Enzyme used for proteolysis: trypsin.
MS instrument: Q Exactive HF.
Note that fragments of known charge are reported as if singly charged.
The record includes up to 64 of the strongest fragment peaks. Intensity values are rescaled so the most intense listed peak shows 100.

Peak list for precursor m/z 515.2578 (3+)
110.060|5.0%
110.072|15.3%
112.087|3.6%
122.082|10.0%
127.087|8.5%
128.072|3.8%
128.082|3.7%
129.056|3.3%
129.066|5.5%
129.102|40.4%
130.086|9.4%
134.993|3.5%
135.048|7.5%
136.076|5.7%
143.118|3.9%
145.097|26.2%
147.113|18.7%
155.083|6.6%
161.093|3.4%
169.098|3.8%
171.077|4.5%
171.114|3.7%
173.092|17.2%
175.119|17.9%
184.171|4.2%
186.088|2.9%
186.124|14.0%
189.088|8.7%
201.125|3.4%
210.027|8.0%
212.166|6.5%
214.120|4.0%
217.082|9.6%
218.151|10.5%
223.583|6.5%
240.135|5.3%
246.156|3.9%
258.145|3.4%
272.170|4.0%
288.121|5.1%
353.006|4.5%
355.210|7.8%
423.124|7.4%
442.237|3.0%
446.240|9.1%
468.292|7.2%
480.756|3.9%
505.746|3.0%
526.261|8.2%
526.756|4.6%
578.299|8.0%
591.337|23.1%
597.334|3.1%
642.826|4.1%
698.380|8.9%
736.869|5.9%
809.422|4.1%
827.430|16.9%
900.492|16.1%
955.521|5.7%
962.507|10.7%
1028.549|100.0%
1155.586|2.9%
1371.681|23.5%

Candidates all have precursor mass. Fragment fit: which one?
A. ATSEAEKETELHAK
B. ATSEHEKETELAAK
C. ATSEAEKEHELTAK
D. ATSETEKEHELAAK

Answer: A
Matches (b and y ions) = 14 for A, 9 for B, 11 for C and 9 for D.

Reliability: firm, 99%
Explained peaks:
110.072: Imm-H
129.102: y1-H2O
130.086: y1-NH3
145.097: a2
147.113: y1
155.083: b2-H2O
173.092: b2
201.125: y2-NH3
218.151: y2
288.121: SEA internal
355.210: y3
468.292: y4
578.299: y10²⁺
597.334: y5
642.826: y11²⁺
698.380: y6
736.869: y13²⁺
809.422: y7-H2O
827.430: y7
955.521: y8
1155.586: y10
1371.681: y12